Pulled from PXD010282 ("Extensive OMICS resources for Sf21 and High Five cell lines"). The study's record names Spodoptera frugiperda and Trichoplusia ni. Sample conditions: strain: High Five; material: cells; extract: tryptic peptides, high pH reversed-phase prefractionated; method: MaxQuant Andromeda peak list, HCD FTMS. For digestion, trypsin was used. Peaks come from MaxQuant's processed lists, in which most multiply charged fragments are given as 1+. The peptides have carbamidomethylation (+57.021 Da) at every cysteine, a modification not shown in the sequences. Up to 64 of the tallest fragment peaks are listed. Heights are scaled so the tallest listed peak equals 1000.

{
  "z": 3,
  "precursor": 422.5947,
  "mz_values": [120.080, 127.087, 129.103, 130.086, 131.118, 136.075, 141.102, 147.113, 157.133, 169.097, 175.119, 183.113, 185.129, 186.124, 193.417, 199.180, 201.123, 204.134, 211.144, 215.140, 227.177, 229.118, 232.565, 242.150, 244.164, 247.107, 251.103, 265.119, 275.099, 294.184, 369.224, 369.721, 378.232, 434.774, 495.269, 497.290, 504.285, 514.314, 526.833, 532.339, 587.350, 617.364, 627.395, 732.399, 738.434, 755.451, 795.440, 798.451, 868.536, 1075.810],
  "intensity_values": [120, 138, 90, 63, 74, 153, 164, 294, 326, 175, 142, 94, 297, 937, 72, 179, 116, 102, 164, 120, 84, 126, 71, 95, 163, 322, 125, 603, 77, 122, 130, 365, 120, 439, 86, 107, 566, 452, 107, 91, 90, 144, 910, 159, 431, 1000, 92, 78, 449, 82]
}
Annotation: 147.113: y1 +K, 244.164: y2 +P, 514.314: y4 +NR, 627.395: y5 +L, 755.451: y6 +Q, 378.232: y6^2, 868.536: y7 +I, 434.774: y7^2, 526.833: y9^2 +AL, 129.103: y1-H2O, 130.086: y1-NH3, 497.290: y4-NH3, 738.434: y6-NH3, 369.721: y6-NH3^2, 186.124: a2, 157.133: internal AL-CO, 185.129: internal AL, 199.180: internal LI-CO, 227.177: internal LI, 242.150: internal IQ
Call: NVALIQLNRPK, probability 99%
Modified residues: none | Chemical formula: C56H100N18O15 | Calculated mass: 1264.7616 Da | Precursor error: +0.6 ppm | Explained intensity: 60% | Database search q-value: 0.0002 | Protein: Probable enoyl-CoA hydratase, mitochondrial (LOC113492184, A0A7E5VAL7) | Position in protein: 50-60 | Taxon: Trichoplusia ni | Residues whose order the peaks leave open: N1-V2, A3-L4, N8-R9